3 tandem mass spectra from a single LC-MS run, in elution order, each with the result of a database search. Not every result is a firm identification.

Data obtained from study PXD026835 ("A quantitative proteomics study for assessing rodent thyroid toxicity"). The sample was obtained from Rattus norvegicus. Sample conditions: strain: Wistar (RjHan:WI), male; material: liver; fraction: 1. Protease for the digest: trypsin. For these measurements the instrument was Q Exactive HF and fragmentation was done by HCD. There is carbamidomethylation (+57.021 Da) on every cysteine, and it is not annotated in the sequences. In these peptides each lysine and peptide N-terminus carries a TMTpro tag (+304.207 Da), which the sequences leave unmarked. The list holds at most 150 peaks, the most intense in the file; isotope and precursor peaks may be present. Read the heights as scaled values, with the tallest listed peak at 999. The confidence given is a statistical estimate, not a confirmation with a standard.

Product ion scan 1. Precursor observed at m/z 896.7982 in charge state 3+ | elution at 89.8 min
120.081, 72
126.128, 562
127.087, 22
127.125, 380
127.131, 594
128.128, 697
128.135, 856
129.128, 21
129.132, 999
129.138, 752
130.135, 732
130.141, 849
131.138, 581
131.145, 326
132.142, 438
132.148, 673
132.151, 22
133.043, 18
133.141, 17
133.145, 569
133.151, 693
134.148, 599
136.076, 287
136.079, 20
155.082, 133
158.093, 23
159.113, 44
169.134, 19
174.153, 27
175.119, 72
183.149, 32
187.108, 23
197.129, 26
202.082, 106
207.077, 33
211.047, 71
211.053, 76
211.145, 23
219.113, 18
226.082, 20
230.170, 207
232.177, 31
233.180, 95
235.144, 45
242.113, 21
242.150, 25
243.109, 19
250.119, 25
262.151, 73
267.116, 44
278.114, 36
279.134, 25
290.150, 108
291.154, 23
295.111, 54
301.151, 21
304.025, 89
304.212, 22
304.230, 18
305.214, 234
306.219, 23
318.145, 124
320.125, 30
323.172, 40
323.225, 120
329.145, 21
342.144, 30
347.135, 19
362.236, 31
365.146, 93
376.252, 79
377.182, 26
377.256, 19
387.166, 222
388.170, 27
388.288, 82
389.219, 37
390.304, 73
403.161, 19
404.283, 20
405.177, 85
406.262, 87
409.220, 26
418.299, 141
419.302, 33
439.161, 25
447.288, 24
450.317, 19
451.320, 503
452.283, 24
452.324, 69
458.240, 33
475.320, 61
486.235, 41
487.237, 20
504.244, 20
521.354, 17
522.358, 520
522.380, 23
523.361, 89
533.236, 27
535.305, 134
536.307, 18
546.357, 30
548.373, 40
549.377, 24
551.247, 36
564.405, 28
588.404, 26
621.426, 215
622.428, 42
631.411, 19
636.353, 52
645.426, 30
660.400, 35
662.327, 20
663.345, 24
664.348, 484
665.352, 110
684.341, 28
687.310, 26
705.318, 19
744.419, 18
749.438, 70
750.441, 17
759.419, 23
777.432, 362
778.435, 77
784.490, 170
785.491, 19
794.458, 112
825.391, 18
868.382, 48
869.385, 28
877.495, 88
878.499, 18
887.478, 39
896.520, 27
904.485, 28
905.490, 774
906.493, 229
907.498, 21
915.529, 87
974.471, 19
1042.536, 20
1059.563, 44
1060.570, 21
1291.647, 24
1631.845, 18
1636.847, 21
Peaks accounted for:
y1 +K	451.320
y2 +A	522.358
y3 +V	621.426
y4 +Y	784.490
y5 +M	915.529
b1 +T	406.262
b2 +E	535.305
b3 +E	664.348
b4 +L	777.432
b5 +Q	905.490
b7 +PG	1059.563
b4-H2O	759.419
b5-H2O	887.478
b7-NH3	1042.536
b9-H2O	1291.647
a3	636.353
a4	749.438
a5	877.495
internal PG-CO	127.087
internal PG	155.082
internal SV-CO	159.113
internal SV	187.108
internal LQ	242.150
internal YM-CO	267.116
internal YM	295.111
internal PGY	318.145
internal PGYS	405.177
internal PGYSV	504.244
Imm-Y	136.076
cleaved tag	305.214
reporter ion	126.128
reporter ion	127.125
reporter ion	127.131
reporter ion	128.128
reporter ion	128.135
reporter ion	129.128
reporter ion	129.132
reporter ion	129.138
reporter ion	130.135
reporter ion	130.141
reporter ion	131.138
reporter ion	131.145
reporter ion	132.142
reporter ion	132.148
reporter ion	132.151
reporter ion	133.141
reporter ion	133.145
reporter ion	133.151
reporter ion	134.148
cleaved tag iso1	306.219
y1 iso1	452.324
y2 iso1	523.361
b2 iso1	536.307
y3 iso1	622.428
b3 iso1	665.352
a4 iso1	750.441
b4 iso1	778.435
y4 iso1	785.491
a5 iso1	878.499
b5 iso1	906.493
b5 iso2	907.498
b7 iso1	1060.570
Match: TEELQPGYSVSN[Deamidated]YMYVAK (medium); or TEELQPGYSVSNYMYVAK picked at isotope +1 (very low)
Either deamidation, or the instrument picked a heavier isotope.
Observed mass: 2687.373 Da

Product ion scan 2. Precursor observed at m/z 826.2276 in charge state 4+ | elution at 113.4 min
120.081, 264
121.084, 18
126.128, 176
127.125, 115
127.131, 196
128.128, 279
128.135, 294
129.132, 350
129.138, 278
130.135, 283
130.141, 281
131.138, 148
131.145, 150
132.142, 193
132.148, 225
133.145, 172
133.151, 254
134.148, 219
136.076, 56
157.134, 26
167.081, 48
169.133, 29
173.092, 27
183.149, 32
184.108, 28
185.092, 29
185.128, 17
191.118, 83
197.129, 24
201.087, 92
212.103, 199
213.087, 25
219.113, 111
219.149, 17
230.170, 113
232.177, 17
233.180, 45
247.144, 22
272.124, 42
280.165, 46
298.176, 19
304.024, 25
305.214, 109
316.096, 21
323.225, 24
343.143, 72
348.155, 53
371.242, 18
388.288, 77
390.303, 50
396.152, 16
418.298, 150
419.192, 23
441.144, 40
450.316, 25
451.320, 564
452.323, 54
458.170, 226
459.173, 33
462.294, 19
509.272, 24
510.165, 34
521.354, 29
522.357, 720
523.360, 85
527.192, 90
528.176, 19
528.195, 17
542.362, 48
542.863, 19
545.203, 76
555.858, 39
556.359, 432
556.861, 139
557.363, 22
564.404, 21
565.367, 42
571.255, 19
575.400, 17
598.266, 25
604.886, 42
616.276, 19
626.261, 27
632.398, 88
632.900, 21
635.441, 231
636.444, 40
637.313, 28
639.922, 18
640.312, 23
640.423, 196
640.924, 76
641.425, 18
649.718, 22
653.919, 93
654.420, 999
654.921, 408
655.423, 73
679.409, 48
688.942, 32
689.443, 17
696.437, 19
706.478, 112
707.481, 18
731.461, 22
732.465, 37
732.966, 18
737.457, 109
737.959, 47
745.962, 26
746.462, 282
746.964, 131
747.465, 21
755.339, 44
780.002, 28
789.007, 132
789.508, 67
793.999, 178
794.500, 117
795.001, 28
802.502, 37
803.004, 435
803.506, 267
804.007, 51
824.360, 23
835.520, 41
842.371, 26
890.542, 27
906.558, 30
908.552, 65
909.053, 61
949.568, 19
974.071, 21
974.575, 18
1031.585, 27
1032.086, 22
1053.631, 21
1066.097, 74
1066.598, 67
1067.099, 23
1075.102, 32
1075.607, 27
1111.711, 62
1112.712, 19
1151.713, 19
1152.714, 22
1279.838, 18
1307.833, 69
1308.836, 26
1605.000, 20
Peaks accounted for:
y1 +K	451.320
y2 +A	522.357
y3 +I	635.441
y4 +A	706.478
y5 +E	835.520
y6 +A	906.558
y7 +F	1053.631
b1 +I	418.298
b2 +F	565.367
b3 +N	679.409
b4 +K	1111.711
b4++	556.359
b5++ +P	604.886
b6 +V	1307.833
b6++	654.420
b8++ +PS	746.462
b9 +L	1605.000
b9++	803.004
b11++ +PN	908.552
b12++ +M	974.071
b13++ +D	1031.585
b14++ +S	1075.102
b8-H2O++	737.457
b9-H2O++	793.999
b14-H2O++	1066.097
a1	390.303
a6	1279.838
internal AI-CO	157.134
internal PS-H2O	167.081
internal PV-CO	169.133
internal AE-CO	173.092
internal PN-CO	184.108
internal PS	185.092
internal AI	185.128
internal FA-CO	191.118
internal PV	197.129
internal AE	201.087
internal PN	212.103
internal FA	219.113
internal VF-CO	219.149
internal VF	247.144
internal AEA	272.124
internal PSL-H2O	280.165
internal PSL	298.176
internal PNM	343.143
internal FAE	348.155
internal FAEA	419.192
internal PNMD	458.170
internal PSLPN	509.272
internal PNMDS	545.203
internal PSLPNM	640.312
Imm-F	120.081
cleaved tag	305.214
reporter ion	126.128
reporter ion	127.125
reporter ion	127.131
reporter ion	128.128
reporter ion	128.135
reporter ion	129.132
reporter ion	129.138
reporter ion	130.135
reporter ion	130.141
reporter ion	131.138
reporter ion	131.145
reporter ion	132.142
reporter ion	132.148
reporter ion	133.145
reporter ion	133.151
reporter ion	134.148
Imm-F iso1	121.084
y1 iso1	452.323
internal PNMD iso1	459.173
y2 iso1	523.360
b4++ iso1	556.861
b4++ iso2	557.363
y3 iso1	636.444
b6++ iso1	654.921
b6++ iso2	655.423
y4 iso1	707.481
b8-H2O++ iso1	737.959
b8++ iso1	746.964
b8++ iso2	747.465
b9-H2O++ iso1	794.500
b9-H2O++ iso2	795.001
b9++ iso1	803.506
b9++ iso2	804.007
b11++ iso1	909.053
b12++ iso1	974.575
b13++ iso1	1032.086
b14-H2O++ iso1	1066.598
b14-H2O++ iso2	1067.099
b14++ iso1	1075.607
b4 iso1	1112.712
b6 iso1	1308.836
Match: IFNKPVPSLPNMDSVFAEAIAK picked at isotope +1 (high)
Theoretical neutral mass: 3299.8773 Da; Protein's organism: Rattus norvegicus; Observed mass: 3300.881 Da (M+1 peak); Stretches of unproven order: P7-S8, P10-N11

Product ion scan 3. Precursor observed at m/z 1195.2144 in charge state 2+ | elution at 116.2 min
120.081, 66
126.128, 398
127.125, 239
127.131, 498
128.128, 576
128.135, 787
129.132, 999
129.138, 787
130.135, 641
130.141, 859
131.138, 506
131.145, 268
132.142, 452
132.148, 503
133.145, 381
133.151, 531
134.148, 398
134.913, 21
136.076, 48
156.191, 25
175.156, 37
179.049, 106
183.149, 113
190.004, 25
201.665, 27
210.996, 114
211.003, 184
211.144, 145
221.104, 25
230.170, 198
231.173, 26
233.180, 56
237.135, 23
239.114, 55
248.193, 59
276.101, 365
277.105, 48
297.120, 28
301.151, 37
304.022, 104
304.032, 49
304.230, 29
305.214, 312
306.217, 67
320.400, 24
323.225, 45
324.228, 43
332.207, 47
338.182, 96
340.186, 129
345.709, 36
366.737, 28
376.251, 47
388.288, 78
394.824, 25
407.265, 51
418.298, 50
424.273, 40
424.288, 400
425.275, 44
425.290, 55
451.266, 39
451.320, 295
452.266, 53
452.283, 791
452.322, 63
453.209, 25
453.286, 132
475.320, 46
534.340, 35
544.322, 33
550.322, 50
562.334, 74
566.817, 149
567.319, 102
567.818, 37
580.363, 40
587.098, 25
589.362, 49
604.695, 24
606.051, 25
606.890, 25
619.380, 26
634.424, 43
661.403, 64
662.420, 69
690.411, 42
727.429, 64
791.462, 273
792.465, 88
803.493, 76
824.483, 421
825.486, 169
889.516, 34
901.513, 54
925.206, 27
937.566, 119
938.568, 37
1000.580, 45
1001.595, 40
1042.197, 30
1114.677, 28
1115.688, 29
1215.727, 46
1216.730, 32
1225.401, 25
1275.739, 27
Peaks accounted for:
y1 +K	451.320
y2 +E	580.363
y3 +F	727.429
y4 +P	824.483
y5 +L	937.566
b1 +F	452.283
b3 +PL	662.420
b4 +E	791.462
b7 +PLI	1114.677
b8 +T	1215.727
a1	424.288
a3	634.424
internal PLI	324.228
internal THV	338.182
internal PLE	340.186
internal PLIT	425.275
internal ITHV	451.266
internal PLEPL	550.322
internal PLITH	562.334
internal PLITHV	661.403
Imm-F	120.081
cleaved tag	305.214
reporter ion	126.128
reporter ion	127.125
reporter ion	127.131
reporter ion	128.128
reporter ion	128.135
reporter ion	129.132
reporter ion	129.138
reporter ion	130.135
reporter ion	130.141
reporter ion	131.138
reporter ion	131.145
reporter ion	132.142
reporter ion	132.148
reporter ion	133.145
reporter ion	133.151
reporter ion	134.148
cleaved tag iso1	306.217
a1 iso1	425.290
y1 iso1	452.322
b1 iso1	453.286
b4 iso1	792.465
y4 iso1	825.486
y5 iso1	938.568
b7 iso1	1115.688
b8 iso1	1216.730
Match: FPLEPLITHVLPFEK picked at isotope +1 (high)
Theoretical neutral mass: 2387.4114 Da; Observed mass: 2388.414 Da (M+1 peak); Stretches of unproven order: P2-L3, P5-I7, H9-V10